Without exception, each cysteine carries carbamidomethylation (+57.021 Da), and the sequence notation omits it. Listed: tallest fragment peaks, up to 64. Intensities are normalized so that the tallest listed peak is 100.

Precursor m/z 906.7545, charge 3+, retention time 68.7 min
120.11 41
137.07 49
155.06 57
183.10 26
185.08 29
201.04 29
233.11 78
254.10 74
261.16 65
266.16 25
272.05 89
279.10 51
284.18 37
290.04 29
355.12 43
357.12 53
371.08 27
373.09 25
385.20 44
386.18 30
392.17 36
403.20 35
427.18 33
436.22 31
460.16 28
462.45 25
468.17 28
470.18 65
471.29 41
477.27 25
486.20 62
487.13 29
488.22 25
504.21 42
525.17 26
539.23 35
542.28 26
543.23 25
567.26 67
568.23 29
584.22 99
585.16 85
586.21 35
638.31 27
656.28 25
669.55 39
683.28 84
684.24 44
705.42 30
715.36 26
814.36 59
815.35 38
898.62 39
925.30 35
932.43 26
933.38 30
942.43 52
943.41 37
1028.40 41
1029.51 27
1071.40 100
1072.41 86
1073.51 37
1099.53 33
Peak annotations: 155.06 [y1 +K(+8)]; 284.18 [y2 +E]; 355.12 [y3 +A]; 470.18 [y4 +D]; 584.22 [y5 +N]; 683.28 [y6 +V]; 814.36 [y7 +M]; 942.43 [y8 +Q]; 1071.40 [y9 +E]; 290.04 [b3 +DSS]; 403.20 [b4 +I]; 504.21 [b5 +T]; 137.07 [y1-H2O]; 266.16 [y2-H2O]; 185.08 [b2-H2O]; 272.05 [b3-H2O]; 486.20 [b5-H2O]; 656.28 [b7-H2O]; 684.24 [y6+i]; 815.35 [y7+i]; 943.41 [y8+i]; 1072.41 [y9+i]
Possible identities:
  DSSITVAGSSGLSENEIEQMVNDAEK(+8) - very likely, 90%
Modified residues: a heavy SILAC label on K26
Formula: C103[13C]6H180N28[15N]2O48S
Theoretical neutral mass: 2717.2429 Da
Precursor mass error: -0.5 ppm
Bond coverage: 12 of 25
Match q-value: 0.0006
Protein: Import motor subunit, mitochondrial (SSC1, P0CS90)
Location: 519-544
Observed mass: 2717.242 Da

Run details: Sample organism: Saccharomyces cerevisiae. Chromatin pellets in 8 M urea, reduced/alkylated, Benzonase plus LysC then trypsin digestion, C18 desalting; 50 cm C18 nano-LC (nLC1000) on Orbitrap Fusion, HCD/EThcD fragmentation, ion-trap MS/MS, SILAC quantification. Conditions of this sample: material: chromatin fraction. Peptides were generated by digestion with trypsin. Mass spectrometer: Orbitrap Fusion. Fragmentation method: HCD. Fragment m/z values are accurate only to about 0.5.